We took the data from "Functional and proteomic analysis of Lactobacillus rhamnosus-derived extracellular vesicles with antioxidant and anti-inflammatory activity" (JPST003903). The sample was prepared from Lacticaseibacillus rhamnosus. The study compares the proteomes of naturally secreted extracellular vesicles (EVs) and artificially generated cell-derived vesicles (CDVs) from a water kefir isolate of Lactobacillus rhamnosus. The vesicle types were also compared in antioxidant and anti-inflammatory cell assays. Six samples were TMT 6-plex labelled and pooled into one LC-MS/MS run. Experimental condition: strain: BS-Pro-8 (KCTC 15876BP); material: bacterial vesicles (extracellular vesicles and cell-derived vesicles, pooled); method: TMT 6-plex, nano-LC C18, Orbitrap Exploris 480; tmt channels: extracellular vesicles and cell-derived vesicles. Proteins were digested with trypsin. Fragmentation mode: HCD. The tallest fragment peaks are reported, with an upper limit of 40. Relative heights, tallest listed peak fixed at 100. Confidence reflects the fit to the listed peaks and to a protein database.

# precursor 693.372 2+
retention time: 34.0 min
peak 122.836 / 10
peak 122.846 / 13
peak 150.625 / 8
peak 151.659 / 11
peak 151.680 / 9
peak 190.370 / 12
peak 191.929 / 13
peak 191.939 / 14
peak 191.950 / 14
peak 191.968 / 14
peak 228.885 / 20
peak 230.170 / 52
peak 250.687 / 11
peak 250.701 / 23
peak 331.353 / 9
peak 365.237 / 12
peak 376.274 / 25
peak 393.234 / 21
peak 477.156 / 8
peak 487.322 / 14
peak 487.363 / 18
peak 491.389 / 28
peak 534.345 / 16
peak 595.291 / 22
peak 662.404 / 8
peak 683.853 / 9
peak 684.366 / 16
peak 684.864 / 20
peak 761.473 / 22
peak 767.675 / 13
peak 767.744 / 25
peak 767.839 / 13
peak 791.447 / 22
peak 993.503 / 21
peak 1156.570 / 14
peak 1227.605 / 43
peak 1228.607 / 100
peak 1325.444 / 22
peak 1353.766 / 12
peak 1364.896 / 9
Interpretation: (tmt)-YSDEQSAK(tmt)
Estimated probability: 99%
Also possible: none in contention
Modifications: a TMT 6/10/11-plex tag on the N-terminus and a TMT 6/10/11-plex tag on K8 | Intensity explained: 31% | Bond coverage: 5 of 7
Fragment ions:
376.274,y1
534.345,y3
662.404,y4
791.447,y5
993.503,y7
393.234,b1
595.291,b3
365.237,a1
684.366,prec-H2O^2+
230.170,tag ion
684.864,prec-H2O^2+ isotope